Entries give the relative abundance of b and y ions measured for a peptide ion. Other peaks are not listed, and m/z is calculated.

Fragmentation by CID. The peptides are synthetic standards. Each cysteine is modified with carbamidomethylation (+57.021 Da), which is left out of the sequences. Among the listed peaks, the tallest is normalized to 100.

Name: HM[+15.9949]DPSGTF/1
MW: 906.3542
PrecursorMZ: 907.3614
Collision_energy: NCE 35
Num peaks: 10
285.102 19 b2
324.155 3 y3
400.129 88 b3
497.181 5 b4
508.240 100 y5
584.213 6 b5
623.267 71 y6
641.235 20 b6
742.282 76 b7
770.303 54 y7

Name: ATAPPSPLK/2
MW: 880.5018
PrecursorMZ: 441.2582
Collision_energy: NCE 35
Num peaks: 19
147.113 1 y1
173.092 15 b2
222.644 1 y4^2
244.129 5 b3
260.197 1 y2
271.171 1 y5^2
319.697 51 y6^2
341.182 2 b4
355.216 80 y7^2
357.250 2 y3
405.740 4 y8^2
444.282 1 y4
525.267 2 b6
541.334 10 y5
622.320 1 b7
638.387 100 y6
709.424 57 y7
735.404 4 b8
810.472 1 y8

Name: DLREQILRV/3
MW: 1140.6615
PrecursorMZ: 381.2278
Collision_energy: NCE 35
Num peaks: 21
118.086 3 y1
193.113 1 b3^2
194.139 2 y3^2
229.118 12 b2
250.681 5 y4^2
257.635 2 b4^2
274.187 7 y2
314.711 2 y5^2
321.664 23 b5^2
385.219 1 b3
387.271 49 y3
457.283 100 y7^2
500.355 22 y4
512.799 5 b8^2
513.825 6 y8^2
514.262 5 b4
628.414 2 y5
642.321 15 b5
755.405 1 b6
757.457 1 y6
868.489 1 b7

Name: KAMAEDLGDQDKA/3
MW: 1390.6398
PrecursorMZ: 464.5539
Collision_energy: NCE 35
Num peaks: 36
166.094 1 b3^2
167.092 1 y3^2
200.139 1 b2
218.150 2 y2
231.121 2 y4^2
266.133 1 b5^2
288.635 8 y5^2
317.146 24 y6^2
323.647 2 b6^2
331.180 3 b3
333.177 7 y3
373.688 11 y7^2
380.189 32 b7^2
402.217 4 b4
408.700 18 b8^2
431.201 6 y8^2
461.235 1 y4
495.722 1 y9^2
530.242 9 b10^2
531.241 10 y10^2
531.260 10 b5
576.262 17 y5
587.756 8 b11^2
596.761 1 y11^2
632.280 3 y12^2
633.284 62 y6
646.286 43 b6
651.803 100 b12^2
746.368 1 y7
759.371 17 b7
816.392 3 b8
861.395 2 y8
931.419 1 b9
1059.478 1 b10
1061.475 1 y10
1174.505 1 b11

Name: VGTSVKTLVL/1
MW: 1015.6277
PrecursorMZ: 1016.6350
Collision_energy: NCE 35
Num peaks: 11
345.177 1 b4
444.245 3 b5
572.340 6 b6
573.397 5 y5
672.465 1 y6
673.388 6 b7
759.497 1 y7
786.472 35 b8
860.545 1 y8
885.540 100 b9
917.567 1 y9

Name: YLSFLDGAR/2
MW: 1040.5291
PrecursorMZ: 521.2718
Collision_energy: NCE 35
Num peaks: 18
175.119 1 y1
246.156 1 y2
277.155 30 b2
303.178 5 y3
339.682 1 y6^2
364.187 7 b3
383.198 1 y7^2
418.204 11 y4
439.740 1 y8^2
511.255 3 b4
531.289 11 y5
624.339 5 b5
678.357 11 y6
739.366 3 b6
765.389 100 y7
796.388 1 b7
867.425 1 b8
878.473 2 y8

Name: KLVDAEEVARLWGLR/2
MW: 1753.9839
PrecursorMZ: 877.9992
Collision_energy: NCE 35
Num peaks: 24
288.203 1 y2
341.255 1 b3
345.224 3 y3
393.206 1 b7^2
436.267 1 y7^2
456.282 4 b4
485.801 4 y8^2
527.319 1 b5
531.304 7 y4
550.322 11 y9^2
556.309 2 b10^2
614.844 2 y10^2
644.388 10 y5
650.362 100 y11^2
656.361 5 b6
707.875 5 y12^2
734.401 5 b13^2
757.410 8 y13^2
785.404 5 b7
790.943 4 b14^2
800.489 3 y6
813.952 11 y14^2
871.526 1 y7
884.472 2 b8

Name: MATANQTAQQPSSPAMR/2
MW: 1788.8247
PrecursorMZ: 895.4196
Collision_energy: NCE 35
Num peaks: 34
304.133 1 b3
306.159 1 y2
375.170 1 b4
377.197 1 y3
474.249 20 y4
489.213 1 b5
501.245 1 y9^2
561.281 8 y5
587.288 1 y11^2
617.271 4 b6
648.313 3 y6
651.317 1 y12^2
708.338 3 y13^2
718.319 3 b7
743.857 3 y14^2
745.366 100 y7
789.356 3 b8
794.381 4 y15^2
873.425 24 y8
917.415 6 b9
1001.483 15 y9
1045.473 37 b10
1072.520 9 y10
1142.526 1 b11
1173.568 13 y11
1229.558 4 b12
1301.627 4 y12
1316.590 9 b13
1413.643 1 b14
1415.670 5 y13
1484.680 1 b15
1486.707 1 y14
1587.754 1 y15
1615.720 4 b16